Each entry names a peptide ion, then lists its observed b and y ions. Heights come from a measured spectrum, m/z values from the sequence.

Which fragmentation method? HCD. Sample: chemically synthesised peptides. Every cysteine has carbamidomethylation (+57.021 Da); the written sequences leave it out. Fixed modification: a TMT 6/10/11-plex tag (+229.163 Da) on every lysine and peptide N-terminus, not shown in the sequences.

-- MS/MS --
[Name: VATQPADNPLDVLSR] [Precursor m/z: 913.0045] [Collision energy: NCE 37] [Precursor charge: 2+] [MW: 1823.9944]
175.1190/14% "y1"
262.1510/4% "y2"
329.2386/39% "b1"
375.2350/5% "y3"
400.2757/30% "b2"
474.3035/62% "y4"
501.3234/27% "b3"
589.3304/5% "y5"
629.3820/43% "b4"
702.4145/1% "y6"
726.4348/1% "b5"
797.4719/5% "b6"
799.4672/13% "y7"
912.4988/23% "b7"
913.5101/100% "y8"
1026.5417/14% "b8"
1028.5371/4% "y9"
1099.5742/3% "y10"
1196.6270/34% "y11"
1324.6855/3% "y12"
1351.7056/5% "b11"
1425.7333/8% "y13"
1496.7704/13% "y14"
1650.8900/2% "b14"

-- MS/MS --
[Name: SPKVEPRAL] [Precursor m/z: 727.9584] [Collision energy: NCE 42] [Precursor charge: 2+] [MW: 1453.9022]
317.2022/21% "b1"
359.2401/1% "y3"
435.7943/3% "b4^2"
456.2929/100% "y4"
500.3156/11% "b5^2"
548.8420/1% "b6^2"
569.8609/12% "y8^2"
585.3355/2% "y5"
626.8925/9% "b7^2"
662.4111/2% "b8^2"
771.5129/10% "b3"
870.5813/9% "b4"
999.6239/18% "b5"
1138.7146/15% "y8"

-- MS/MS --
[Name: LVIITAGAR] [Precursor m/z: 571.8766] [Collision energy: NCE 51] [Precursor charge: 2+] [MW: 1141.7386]
175.1190/63% "y1"
246.1561/6% "y2"
303.1775/8% "y3"
343.2543/88% "b1"
374.2146/11% "y4"
442.3227/100% "b2"
475.2623/8% "y5"
555.4067/60% "b3"
588.3464/7% "y6"
668.4908/12% "b4"
701.4304/5% "y7"
769.5385/3% "b5"
800.4988/4% "y8"

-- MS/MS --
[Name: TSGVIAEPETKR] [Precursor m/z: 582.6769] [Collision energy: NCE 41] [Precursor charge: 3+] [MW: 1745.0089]
175.1190/29% "y1"
266.6920/3% "y2^2"
317.2159/18% "y3^2"
331.2179/13% "b1"
381.7372/1% "y4^2"
418.2499/8% "b2"
430.2636/100% "y5^2"
475.2714/33% "b3"
494.7849/3% "y6^2"
530.3034/7% "y7^2"
532.3768/2% "y2"
574.3398/88% "b4"
586.8455/8% "y8^2"
633.4245/7% "y3"
636.3797/2% "y9^2"
664.8904/5% "y10^2"
687.4238/46% "b5"
708.4064/12% "y11^2"
758.4610/34% "b6"
762.4671/3% "y4"
786.4559/10% "b11^2"
859.5199/42% "y5"
887.5035/28% "b7"
988.5625/7% "y6"
1059.5996/18% "y7"
1113.5989/3% "b9"
1172.6836/12% "y8"
1328.7736/2% "y10"
1415.8055/4% "y11"